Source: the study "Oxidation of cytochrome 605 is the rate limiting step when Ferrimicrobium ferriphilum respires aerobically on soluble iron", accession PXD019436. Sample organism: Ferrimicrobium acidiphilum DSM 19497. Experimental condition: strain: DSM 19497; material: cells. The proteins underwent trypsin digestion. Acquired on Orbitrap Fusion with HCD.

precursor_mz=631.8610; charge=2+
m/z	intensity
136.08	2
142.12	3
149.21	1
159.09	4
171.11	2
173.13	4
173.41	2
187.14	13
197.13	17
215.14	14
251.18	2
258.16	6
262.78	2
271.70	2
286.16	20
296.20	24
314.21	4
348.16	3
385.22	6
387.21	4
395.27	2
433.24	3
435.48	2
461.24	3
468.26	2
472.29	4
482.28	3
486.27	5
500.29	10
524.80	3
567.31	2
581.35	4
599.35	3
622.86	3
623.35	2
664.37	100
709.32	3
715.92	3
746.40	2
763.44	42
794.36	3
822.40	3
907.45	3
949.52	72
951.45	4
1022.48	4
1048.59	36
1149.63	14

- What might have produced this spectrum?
  ITVWVPSYLGK
Assignment confidence: 99%
Close rivals: none close

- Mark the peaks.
  567.31  y5+
664.37  y6+
763.44  y7+
949.52  y8+
1048.59  y9+
524.80  y9++
1149.63  y10+
215.14  b2+
314.21  b3+
500.29  b4+
599.35  b5+
197.13  b2-H2O+
296.20  b3-H2O+
482.28  b4-H2O+
581.35  b5-H2O+
187.14  a2+
472.29  a4+
622.86  prec-H2O++
623.35  prec-NH3++
258.16  int(VW-CO)
286.16  int(VW)
348.16  int(PSY)
385.22  int(VWV)
387.21  int(TVW)
461.24  int(PSYL)
486.27  int(TVWV)
136.08  imm(Y)
159.09  imm(W)
Likely co-fragmented peptide: GLAAELEEFER, charge 2, m/z 632.31; its peaks: b2+ 171.11, y5+ 709.32, y6+ 822.40, y7+ 951.45, y8+ 1022.48